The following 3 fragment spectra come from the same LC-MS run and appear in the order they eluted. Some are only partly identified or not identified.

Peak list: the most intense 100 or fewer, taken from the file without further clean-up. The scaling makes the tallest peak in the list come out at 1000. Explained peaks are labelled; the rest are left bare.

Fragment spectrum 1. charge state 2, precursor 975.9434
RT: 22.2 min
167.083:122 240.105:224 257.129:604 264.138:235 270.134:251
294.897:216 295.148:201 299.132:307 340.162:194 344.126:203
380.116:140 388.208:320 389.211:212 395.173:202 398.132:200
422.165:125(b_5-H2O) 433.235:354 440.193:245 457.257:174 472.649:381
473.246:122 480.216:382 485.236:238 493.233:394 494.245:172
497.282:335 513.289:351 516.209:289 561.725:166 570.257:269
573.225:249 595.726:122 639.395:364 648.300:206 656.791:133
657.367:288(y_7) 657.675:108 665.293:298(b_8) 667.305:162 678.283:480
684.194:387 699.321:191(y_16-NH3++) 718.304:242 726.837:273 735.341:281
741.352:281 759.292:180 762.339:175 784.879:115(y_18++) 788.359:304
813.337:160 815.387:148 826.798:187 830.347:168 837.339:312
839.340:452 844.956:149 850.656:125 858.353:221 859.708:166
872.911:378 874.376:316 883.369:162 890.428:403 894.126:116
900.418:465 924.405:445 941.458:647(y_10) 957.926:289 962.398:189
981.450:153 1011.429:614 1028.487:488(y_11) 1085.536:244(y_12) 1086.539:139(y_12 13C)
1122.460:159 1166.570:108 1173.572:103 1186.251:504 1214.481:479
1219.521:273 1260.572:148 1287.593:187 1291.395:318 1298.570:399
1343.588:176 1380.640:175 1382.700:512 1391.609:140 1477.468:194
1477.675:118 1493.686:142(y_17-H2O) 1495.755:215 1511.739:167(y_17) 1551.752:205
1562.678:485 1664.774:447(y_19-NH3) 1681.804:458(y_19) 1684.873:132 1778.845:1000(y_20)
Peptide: DGPP(+15.99)GPAGNSGSP(+15.99)GNP(+15.99)GVAGP(+15.99)K
P(correct): 35%
Lower-ranked matches: -

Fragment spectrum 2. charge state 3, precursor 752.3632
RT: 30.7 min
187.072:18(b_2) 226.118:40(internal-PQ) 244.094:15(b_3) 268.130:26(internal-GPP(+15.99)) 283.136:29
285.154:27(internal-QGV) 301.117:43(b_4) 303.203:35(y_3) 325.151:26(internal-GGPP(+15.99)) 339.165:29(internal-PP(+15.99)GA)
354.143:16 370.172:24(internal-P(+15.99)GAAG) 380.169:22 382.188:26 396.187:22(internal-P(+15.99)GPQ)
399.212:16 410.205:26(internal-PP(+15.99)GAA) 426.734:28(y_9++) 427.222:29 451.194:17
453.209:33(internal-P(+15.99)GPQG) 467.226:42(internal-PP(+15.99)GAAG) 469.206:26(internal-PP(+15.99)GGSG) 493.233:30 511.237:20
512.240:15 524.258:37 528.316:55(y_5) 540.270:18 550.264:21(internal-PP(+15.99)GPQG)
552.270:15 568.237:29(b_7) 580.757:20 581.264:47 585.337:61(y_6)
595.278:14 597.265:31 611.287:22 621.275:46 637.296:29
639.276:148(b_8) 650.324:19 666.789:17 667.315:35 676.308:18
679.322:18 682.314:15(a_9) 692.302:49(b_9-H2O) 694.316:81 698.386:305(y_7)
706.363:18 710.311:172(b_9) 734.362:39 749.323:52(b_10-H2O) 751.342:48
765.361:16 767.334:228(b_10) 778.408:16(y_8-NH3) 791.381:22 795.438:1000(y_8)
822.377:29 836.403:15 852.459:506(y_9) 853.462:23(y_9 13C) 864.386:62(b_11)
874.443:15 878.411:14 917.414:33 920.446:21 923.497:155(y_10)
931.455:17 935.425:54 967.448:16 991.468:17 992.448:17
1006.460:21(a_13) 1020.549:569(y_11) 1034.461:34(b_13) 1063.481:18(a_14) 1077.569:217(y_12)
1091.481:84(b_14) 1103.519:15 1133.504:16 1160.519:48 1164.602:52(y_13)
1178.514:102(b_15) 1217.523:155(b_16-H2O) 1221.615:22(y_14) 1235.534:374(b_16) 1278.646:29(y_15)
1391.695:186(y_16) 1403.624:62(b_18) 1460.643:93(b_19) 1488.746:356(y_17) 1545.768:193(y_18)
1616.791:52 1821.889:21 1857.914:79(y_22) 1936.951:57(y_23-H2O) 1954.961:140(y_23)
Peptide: GEGGPP(+15.99)GAAGPP(+15.99)GGSGPAGPP(+15.99)GPQGVK
P(correct): 70%
Lower-ranked matches: -

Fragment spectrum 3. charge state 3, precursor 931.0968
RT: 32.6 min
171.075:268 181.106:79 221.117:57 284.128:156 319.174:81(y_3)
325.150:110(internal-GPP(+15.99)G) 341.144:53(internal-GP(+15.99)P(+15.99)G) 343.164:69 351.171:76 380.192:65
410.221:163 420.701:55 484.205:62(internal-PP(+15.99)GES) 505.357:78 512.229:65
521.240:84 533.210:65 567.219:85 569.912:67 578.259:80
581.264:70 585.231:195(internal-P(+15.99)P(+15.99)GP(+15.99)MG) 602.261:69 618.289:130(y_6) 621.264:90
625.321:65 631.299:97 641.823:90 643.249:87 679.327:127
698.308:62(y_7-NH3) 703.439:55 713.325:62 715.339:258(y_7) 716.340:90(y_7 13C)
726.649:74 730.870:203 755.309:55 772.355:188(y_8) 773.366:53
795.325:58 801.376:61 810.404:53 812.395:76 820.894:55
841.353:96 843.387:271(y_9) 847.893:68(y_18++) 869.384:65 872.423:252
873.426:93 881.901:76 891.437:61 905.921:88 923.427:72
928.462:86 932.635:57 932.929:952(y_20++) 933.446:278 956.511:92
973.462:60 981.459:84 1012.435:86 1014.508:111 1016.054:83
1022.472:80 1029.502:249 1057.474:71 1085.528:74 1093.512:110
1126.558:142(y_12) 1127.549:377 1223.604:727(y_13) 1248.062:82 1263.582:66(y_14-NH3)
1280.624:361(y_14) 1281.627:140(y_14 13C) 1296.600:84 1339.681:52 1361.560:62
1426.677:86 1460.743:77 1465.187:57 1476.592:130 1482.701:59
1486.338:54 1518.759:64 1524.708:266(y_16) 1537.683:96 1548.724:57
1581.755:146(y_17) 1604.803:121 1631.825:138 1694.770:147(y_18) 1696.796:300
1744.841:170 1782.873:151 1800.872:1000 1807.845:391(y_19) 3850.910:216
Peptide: QGPSGASGERGP(+15.99)P(+15.99)GP(+15.99)MGPP(+15.99)GLAGPP(+15.99)GESGR
P(correct): 20%
Lower-ranked matches: QGP(+15.99)SGASGERGPP(+15.99)GP(+15.99)MGPP(+15.99)GLAGPP(+15.99)GESGR 10%; QGPSGASGERGP(+15.99)P(+15.99)GPM(+15.99)GPP(+15.99)GLAGPP(+15.99)GESGR 5%
The peaks do not settle the modification site.

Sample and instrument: The sample originates from Rattus norvegicus. Cleavage enzyme: trypsin. Data acquired on impact II.